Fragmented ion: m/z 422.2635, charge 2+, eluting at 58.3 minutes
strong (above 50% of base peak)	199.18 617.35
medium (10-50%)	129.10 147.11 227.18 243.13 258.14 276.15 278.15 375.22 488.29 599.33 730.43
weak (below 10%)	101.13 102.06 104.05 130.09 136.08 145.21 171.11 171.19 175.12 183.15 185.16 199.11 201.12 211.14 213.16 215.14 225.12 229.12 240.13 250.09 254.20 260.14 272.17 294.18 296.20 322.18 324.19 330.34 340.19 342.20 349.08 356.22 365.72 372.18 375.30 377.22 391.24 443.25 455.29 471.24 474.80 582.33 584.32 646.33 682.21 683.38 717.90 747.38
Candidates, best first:
* LLELVEK [secure, 98%]
Modified residues: none
Chemical formula: C39H70N8O12
Calculated mass: 842.5113 Da
Explained intensity: 69%
Backbone bonds with an ion: 6 of 6
Order not fixed by the main ion series: none
Assigned peaks:
147.11 → y1 +K
276.15 → y2 +E
375.22 → y3 +V
617.35 → y5 +EL
730.43 → y6 +L
365.72 → y6++
227.18 → b2 +LL
356.22 → b3 +E
129.10 → y1-H2O
130.09 → y1-NH3
258.14 → y2-H2O
199.18 → a2
185.16 → int(LV-CO)
201.12 → int(VE-CO)
213.16 → int(LV)
215.14 → int(LE-CO)
225.12 → int(LE-H2O)
229.12 → int(VE)
243.13 → int(LE)
455.29 → int(LELV)
471.24 → int(ELVE)
102.06 → Imm-E

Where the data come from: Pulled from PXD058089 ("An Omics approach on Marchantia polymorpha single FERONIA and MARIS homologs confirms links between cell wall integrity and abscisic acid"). The sample originates from Marchantia polymorpha. Recorded for this sample: run type: fraction series; material: thallus with rhizoids; pooled conditions: Tak-1, Tak-2, Mpfer-1, Mpmri-1; extract: strong cation exchange fractionation; fraction: SCX fraction 5. The proteins were cleaved with trypsin. Acquisition: HCD on Q Exactive Plus.